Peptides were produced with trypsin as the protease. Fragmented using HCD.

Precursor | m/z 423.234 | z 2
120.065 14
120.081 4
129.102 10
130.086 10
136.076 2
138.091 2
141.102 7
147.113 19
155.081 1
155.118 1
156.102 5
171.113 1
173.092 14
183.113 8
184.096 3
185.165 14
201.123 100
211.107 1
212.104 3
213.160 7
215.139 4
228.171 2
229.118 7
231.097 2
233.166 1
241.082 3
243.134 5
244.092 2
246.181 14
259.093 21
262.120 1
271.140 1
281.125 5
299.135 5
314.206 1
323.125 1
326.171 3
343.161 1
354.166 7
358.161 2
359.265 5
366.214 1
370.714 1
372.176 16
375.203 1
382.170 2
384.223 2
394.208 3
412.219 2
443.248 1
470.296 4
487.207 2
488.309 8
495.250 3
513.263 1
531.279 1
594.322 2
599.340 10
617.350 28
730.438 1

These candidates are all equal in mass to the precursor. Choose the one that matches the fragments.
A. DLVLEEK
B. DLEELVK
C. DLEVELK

Choice B, DLEELVK. b and y ion matches: 4 for A, 9 for B and 6 for C.

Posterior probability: 99%
Matched peaks:
129.10,y1-H2O
130.09,y1-NH3
147.11,y1
185.17,LV-CO internal
201.12,a2
211.11,b2-H2O
213.16,LV internal
215.14,LE-CO internal
228.17,y2-H2O
229.12,b2
231.10,EE-CO internal
241.08,EE-H2O internal
243.13,LE internal
246.18,y2
259.09,EE internal
354.17,LEE-H2O internal
358.16,b3
359.27,y3
372.18,LEE internal
470.30,y4-H2O
487.21,b4
488.31,y4
599.34,y5-H2O
617.35,y5
730.44,y6